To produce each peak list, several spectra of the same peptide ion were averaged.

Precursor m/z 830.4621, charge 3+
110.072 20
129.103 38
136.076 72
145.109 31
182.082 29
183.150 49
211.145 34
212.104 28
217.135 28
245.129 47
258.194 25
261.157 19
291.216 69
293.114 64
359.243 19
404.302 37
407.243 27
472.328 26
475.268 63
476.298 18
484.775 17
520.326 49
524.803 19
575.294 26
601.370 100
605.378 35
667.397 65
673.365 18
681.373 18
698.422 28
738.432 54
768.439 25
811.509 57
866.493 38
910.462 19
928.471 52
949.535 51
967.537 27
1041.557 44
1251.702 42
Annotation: [(291.216, "y1 +K[iTRAQ4plex]"), (404.302, "y2 +L"), (605.378, "y4 +SN"), (768.439, "y5 +Y"), (928.471, "y6 +C[Carbamidomethyl]"), (1041.557, "y7 +L"), (1251.702, "y9 +PI"), (407.243, "b2 +[iTRAQ4plex]-VY"), (520.326, "b3 +L"), (667.397, "b4 +F"), (738.432, "b5 +A"), (866.493, "b6 +Q"), (967.537, "b7 +T"), (910.462, "y6-H2O"), (949.535, "b7-H2O"), (183.150, "int PI-CO"), (211.145, "int PI"), (261.157, "int LF"), (136.076, "imm(Y)"), (145.109, "cleaved tag")]
Suggested sequence: [iTRAQ4plex]-VYLFAQTVATPILC[Carbamidomethyl]YSNLK[iTRAQ4plex], probability 99%
PTMs: an iTRAQ 4-plex tag on the N-terminus, carbamidomethylation on C14 and an iTRAQ 4-plex tag on K19 | Theoretical neutral mass: 2488.3643 Da | Intensity explained: 55% | Bond coverage: 13 of 18 | Residues the ladder does not order: V1-Y2, V8-T10, P11-I12, S16-N17

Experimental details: Taxon: Plasmodium falciparum. Fragmentation by HCD.